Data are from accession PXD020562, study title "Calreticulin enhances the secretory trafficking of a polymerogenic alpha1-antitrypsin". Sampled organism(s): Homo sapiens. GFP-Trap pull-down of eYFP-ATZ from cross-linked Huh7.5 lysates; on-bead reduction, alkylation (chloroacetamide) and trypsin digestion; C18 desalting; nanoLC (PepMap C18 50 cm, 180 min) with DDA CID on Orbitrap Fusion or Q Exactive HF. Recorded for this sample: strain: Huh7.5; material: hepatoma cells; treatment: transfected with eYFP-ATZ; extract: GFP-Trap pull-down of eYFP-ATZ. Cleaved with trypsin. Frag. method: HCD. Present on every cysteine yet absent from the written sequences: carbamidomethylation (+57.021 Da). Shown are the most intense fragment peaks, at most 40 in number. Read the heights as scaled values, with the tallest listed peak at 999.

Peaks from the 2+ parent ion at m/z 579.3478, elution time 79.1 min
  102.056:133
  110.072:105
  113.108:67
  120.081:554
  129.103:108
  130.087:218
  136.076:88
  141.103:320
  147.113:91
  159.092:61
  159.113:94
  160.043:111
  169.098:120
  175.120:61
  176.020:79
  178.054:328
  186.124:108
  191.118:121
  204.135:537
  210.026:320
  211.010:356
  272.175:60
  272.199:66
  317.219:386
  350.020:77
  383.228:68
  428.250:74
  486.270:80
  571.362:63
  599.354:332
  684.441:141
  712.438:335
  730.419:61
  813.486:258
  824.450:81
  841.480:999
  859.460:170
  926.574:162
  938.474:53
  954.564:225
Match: SLRELELLGK, more likely than not
What each peak is: 102.056 [imm E], 129.103 [y1-H2O], 130.087 [y1-NH3], 147.113 [y1], 186.124 [y2-H2O], 204.135 [y2], 317.219 [y3], 486.270 [b4], 599.354 [b5], 813.486 [a7], 824.450 [b7-NH3], 841.480 [b7], 926.574 [a8], 954.564 [b8]